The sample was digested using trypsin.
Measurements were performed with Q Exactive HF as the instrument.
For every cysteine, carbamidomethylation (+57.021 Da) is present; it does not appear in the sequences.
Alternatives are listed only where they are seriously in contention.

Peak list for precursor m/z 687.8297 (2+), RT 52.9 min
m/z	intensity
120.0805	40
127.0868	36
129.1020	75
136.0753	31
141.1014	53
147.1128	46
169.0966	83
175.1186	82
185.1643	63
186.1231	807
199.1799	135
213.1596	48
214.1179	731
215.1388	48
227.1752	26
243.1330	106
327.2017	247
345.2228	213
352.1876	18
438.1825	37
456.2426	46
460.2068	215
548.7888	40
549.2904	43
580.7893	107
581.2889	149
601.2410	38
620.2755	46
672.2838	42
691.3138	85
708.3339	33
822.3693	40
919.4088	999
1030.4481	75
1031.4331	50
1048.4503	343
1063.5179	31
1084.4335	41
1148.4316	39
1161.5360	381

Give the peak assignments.
y8 919.4088
a2 186.1231
b2 214.1179
y10 1161.5360
y9 1048.4503
b3 327.2017
y8^2+ 460.2068
y3 345.2228
int(IE) 243.1330
y6 691.3138
y1 175.1186
int(VI-CO) 185.1643
y9-NH3 1031.4331
int(VI) 213.1596
int(IE-CO) 215.1388
b4 456.2426
y5 620.2755

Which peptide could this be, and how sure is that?
NVIEPMACDGLR
Estimated probability: 0.99
Other candidates: none

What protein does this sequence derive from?
Calcium-transporting ATPase (A0A7M7QSD3), residues 609 to 620; number of other genes with the same peptide: 6.

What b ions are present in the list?
b2, b3 and b4.

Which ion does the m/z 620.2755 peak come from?
The peak at m/z 620.2755 is y5: the last 5 residues (CDGLR), charge 1+.